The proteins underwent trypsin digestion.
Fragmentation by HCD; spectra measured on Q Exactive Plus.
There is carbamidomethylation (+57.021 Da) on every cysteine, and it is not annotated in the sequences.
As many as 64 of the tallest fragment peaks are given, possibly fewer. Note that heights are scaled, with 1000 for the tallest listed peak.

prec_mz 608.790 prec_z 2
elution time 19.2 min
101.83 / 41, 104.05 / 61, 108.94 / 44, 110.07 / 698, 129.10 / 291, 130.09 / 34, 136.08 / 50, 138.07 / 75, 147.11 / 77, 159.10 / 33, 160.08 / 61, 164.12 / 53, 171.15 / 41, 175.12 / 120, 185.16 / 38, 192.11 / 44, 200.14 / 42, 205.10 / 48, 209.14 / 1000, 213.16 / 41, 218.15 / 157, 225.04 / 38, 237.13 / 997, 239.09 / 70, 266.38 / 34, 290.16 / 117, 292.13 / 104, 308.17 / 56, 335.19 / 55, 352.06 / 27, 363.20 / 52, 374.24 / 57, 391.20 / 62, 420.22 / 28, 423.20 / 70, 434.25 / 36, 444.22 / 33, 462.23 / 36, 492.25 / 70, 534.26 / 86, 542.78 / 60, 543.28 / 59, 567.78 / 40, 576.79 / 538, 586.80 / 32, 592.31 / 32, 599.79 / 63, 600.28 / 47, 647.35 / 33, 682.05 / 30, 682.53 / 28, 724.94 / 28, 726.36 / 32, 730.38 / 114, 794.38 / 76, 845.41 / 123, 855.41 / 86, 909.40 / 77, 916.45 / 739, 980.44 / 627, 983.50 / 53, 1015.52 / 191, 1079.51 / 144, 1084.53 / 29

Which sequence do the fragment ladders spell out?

The precursor sits at m/z 608.790 with charge 2+, so the neutral mass is 1215.565 Da.

y ladder, starting at 19.018 for water plus a proton, read from the C-terminus:
y1 175.12: +156.10 = R
y 420.22: +245.10 = a gap that fits M + N (order open)
y 534.26: +114.04 = N
y 647.35: +113.09 = L/I
y 794.38: +147.03 = M(+15.99)
y 909.40: +115.02 = D
y 980.44: +71.04 = A
y 1079.51: +99.07 = V
MH+ minus the last y ion: 137.06 = H

b series, read from the N-terminus, beginning at a proton (1.007):
b2 237.13: +236.12 = a gap that fits H + V (order open)
b3 308.17: +71.04 = A
b4 423.20: +115.03 = D

Combined: HVADM(ox)LN[245.10]R. These steps give only the mass of each gap. Any L could be I.

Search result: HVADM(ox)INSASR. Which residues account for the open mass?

Gap 245.10 -> SAS (245.101)
The peptide's calculated mass is 1215.567 Da.

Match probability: 0.99
Assignments: [(104.05, "imm. M"), (110.07, "imm. H"), (175.12, "y1"), (209.14, "a2"), (237.13, "b2"), (290.16, "b3-H2O"), (308.17, "b3"), (420.22, "y4"), (423.20, "b4"), (534.26, "y5"), (576.79, "parent-CH4SO(2+)"), (599.79, "parent-H2O(2+)"), (600.28, "parent-NH3(2+)"), (647.35, "y6"), (730.38, "y7-CH4SO"), (794.38, "y7"), (845.41, "y8-CH4SO"), (909.40, "y8"), (916.45, "y9-CH4SO"), (980.44, "y9"), (1015.52, "y10-CH4SO"), (1079.51, "y10")]